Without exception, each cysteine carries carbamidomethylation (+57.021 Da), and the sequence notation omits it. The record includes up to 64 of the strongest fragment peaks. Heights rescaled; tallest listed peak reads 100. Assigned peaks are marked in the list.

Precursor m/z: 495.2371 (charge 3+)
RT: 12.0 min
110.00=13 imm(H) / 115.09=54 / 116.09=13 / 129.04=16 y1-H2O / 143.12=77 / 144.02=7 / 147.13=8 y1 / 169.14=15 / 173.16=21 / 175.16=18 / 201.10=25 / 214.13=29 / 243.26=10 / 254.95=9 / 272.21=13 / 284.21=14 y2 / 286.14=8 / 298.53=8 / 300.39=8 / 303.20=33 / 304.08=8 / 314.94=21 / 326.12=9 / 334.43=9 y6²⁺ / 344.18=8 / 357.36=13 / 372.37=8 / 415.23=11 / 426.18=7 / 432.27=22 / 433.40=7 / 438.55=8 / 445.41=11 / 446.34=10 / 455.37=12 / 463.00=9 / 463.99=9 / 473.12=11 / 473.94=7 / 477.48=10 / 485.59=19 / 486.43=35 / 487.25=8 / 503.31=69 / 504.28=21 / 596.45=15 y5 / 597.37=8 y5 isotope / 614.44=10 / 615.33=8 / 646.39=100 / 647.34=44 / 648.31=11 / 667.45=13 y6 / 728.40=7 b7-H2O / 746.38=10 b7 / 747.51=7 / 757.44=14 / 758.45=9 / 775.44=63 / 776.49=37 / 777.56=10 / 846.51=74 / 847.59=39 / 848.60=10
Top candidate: GM[Oxidation]THSSEAAAQIHK
Assignment confidence: very likely
Elemental formula: C60H98N20O22S
Monoisotopic mass: 1482.6885 Da
Share of listed intensity explained: 9%
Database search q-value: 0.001
Source protein: Chitinase-like protein CLP1 (CLP1, A0A125YKR8)
Position in protein: 111-124
Species: Toxoplasma gondii
Residues whose order the peaks leave open: G1-E7, A10-I12

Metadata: Source organism: Toxoplasma gondii. Proteins were digested with trypsin. Data were collected on Orbitrap Eclipse. Fragment tolerance: 0.5 m/z.